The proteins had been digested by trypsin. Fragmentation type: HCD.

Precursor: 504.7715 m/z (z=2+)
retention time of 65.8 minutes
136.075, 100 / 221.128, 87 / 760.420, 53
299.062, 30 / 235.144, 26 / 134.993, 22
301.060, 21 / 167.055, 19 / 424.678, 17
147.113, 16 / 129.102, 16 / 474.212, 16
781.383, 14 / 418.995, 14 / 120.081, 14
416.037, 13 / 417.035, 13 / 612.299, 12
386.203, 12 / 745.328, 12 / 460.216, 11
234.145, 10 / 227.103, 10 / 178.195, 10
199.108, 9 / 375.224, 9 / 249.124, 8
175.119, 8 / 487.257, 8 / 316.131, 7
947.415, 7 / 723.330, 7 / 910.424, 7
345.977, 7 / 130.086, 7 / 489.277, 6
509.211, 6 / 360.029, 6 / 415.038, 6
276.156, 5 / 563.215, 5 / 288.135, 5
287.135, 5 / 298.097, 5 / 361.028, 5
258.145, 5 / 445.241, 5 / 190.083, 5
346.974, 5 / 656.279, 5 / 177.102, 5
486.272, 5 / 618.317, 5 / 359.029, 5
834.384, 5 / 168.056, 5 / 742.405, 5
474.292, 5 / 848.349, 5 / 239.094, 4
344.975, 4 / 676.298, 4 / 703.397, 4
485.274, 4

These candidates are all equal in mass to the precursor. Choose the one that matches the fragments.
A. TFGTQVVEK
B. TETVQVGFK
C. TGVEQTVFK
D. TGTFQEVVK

A, i.e. TFGTQVVEK. b and y ions matched to peaks: 7 for A, 1 for B, 2 for C and 2 for D.

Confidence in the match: 99%
Peak annotations: 221.128 -> a2, 760.420 -> y7, 147.113 -> y1, 129.102 -> y1-H2O, 120.081 -> imm. F, 386.203 -> int. GTQV, 375.224 -> y3, 249.124 -> b2, 130.086 -> y1-NH3, 276.156 -> y2, 288.135 -> b3-H2O, 287.135 -> int. GTQ, 258.145 -> y2-H2O, 445.241 -> y8-H2O++, 742.405 -> y7-H2O, 474.292 -> y4, 703.397 -> y6